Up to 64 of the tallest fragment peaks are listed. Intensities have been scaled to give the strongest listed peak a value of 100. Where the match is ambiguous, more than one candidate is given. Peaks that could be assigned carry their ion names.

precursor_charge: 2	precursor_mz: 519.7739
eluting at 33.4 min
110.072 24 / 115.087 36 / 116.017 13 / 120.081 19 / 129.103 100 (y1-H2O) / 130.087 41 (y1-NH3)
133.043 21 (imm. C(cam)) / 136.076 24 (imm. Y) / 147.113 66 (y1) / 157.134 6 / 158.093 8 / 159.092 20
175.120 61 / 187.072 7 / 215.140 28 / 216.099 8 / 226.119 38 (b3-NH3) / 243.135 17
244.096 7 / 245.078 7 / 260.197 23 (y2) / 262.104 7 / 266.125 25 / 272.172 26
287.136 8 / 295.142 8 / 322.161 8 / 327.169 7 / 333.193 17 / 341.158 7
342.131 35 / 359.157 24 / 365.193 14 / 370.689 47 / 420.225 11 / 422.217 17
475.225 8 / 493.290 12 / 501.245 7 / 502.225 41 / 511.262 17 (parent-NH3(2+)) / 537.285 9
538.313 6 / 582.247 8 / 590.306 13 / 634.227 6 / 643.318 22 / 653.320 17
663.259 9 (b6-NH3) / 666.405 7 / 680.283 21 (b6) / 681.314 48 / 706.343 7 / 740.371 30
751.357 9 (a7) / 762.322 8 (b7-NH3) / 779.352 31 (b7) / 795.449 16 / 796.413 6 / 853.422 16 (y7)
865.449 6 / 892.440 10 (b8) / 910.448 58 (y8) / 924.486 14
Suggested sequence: KGGNYC(cam)VLK [firm]
Mods: carbamidomethylation on C6
Monoisotopic mass: 1037.5328 Da
Precursor mass error: +0.4 ppm
Share of listed intensity explained: 38%
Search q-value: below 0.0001
Source protein: Bifunctional purine biosynthesis protein ATIC (A0A8R2HNV9)
Residues: 356-364
Organism: Bombyx mori
Measured neutral mass: 1037.533 Da
Order taken from the database: G3-C6

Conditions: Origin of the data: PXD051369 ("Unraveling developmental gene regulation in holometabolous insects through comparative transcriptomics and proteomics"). The biological source of the sample is Bombyx mori. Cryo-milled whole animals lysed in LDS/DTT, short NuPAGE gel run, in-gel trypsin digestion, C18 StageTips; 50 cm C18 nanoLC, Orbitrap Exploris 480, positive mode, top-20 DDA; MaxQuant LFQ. The sample: material: whole animal; time: pupa, day 3 post-pupation; stage: pupa. The protein sample was treated with trypsin for digestion. Acquisition details: instrument Orbitrap Exploris 480, fragmentation HCD.